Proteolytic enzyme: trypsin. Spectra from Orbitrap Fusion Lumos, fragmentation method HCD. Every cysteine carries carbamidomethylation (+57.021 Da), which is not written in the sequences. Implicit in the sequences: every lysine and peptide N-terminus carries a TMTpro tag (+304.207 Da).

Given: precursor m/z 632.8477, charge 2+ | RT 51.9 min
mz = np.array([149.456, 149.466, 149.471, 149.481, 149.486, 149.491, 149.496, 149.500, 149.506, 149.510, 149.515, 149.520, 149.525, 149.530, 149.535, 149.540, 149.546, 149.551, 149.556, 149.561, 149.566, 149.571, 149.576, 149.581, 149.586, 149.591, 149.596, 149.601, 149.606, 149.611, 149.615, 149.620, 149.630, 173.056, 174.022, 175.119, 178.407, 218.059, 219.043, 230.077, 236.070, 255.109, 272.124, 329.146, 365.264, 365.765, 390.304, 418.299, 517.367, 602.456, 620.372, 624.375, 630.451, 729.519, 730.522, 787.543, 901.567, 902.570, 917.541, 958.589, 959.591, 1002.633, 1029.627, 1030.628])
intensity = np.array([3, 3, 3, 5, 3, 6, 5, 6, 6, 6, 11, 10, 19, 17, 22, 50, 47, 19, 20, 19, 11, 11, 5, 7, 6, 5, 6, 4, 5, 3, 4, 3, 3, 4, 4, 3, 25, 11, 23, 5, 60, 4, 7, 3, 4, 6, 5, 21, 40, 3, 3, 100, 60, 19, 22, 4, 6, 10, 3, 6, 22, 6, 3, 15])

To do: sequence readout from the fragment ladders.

Precursor (2+) at m/z 632.8477: neutral mass 1263.681 Da.

b ions: N-terminus first, starting mass one proton (1.007):
b1 418.299: +417.292 = L/I with the terminal +304.21
b2 517.367: +99.068 = V
b3 630.451: +113.084 = L/I
b4 729.519: +99.068 = V
b6 901.567: +172.048 = maybe D + G; order not shown
b7 958.589: +57.022 = G
b8 1029.627: +71.038 = A
Subtracting water and the last b ion from MH+: 217.05 = maybe C(+57.02) + G; order not shown

These steps get as far as LVLV{172.048}GA{217.05}, leaving the gaps open. Any L could be I.

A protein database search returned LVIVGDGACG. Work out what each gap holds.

172.048 = GD (calculated 172.048)
217.05 = C(+57.02)G (calculated 217.052)
Total: 1263.682 Da calculated, 1263.681 Da from the precursor.

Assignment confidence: 99%
Annotation:
- 236.070: y2+
- 630.451: b3+
- 517.367: b2+
- 418.299: b1+
- 729.519: b4+
- 218.059: y2-H2O+
- 272.124: internal-VGD
- 958.589: b7+
- 901.567: b6+
- 230.077: internal-GDG
- 390.304: a1+
- 329.146: internal-VGDG
- 602.456: a3+
- 1029.627: b8+